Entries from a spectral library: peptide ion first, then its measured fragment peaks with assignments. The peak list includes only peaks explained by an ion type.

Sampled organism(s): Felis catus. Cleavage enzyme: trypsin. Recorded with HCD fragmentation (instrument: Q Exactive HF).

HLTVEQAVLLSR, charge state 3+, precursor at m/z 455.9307
72.082 (90) <imm(V)>,
74.061 (5) <imm(T)>,
84.045 (14) <imm(E-H2O)>,
86.097 (100) <imm(L/I)>,
101.072 (8) <imm(Q)>,
102.055 (9) <imm(E)>,
110.072 (25) <imm(H)>,
112.087 (3) <imm(R-NH3)>,
158.093 (9) <y1-NH3>,
175.119 (27) <y1>,
183.112 (3) <int(TV-H2O)>,
201.123 (7) <int(TV)>,
229.117 (4) <int(VE)>,
245.124 (3) <y2-NH3>,
251.149 (6) <b2>,
375.237 (5) <y3>,
451.267 (3) <b4>,
488.326 (6) <y4>,
549.313 (6) <y10-H2O 2+>,
580.306 (3) <b5>,
587.385 (3) <y5>
Probability correct: 98%